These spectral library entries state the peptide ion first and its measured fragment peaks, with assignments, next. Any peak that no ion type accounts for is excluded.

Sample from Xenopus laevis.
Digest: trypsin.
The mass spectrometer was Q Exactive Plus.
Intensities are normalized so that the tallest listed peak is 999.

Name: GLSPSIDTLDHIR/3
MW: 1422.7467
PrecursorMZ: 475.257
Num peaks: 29
110.072 63 imm. H
143.118 999 a2
157.097 251 internal-SP-CO
167.081 59 internal-SP-H2O
171.113 333 b2
173.128 284 internal-LS-CO
175.118 262 y1
185.092 308 internal-SP
187.144 707 internal-TL-CO
201.123 40 internal-LS
213.134 46 y3²⁺
215.138 286 internal-TL
254.113 69 internal-SPS-H2O
258.145 47 b3
272.123 50 internal-SPS
288.201 38 y2
377.714 74 y6²⁺
425.261 350 y3
435.229 51 y7²⁺
491.767 61 y8²⁺
535.282 146 y9²⁺
540.287 171 y4
583.811 70 y10²⁺
653.373 67 y5
736.400 637 y6-H2O
754.414 150 y6
869.443 357 y7
982.525 45 y8
1069.562 76 y9
Estimated probability: 0.99

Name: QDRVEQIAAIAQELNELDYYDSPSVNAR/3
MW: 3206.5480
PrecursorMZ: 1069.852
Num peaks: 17
244.092 162 b2
360.200 237 y3
506.266 275 b9²⁺
643.349 856 y6
730.383 999 y7
845.415 843 y8
869.440 227 b7
940.476 479 b8
1008.470 659 y9
1011.516 901 b9
1107.572 183 b10-NH3
1124.598 902 b10
1171.539 791 y10
1195.647 195 b11
1286.562 824 y11
1399.628 499 y12
1642.730 176 y14
Estimated probability: 0.99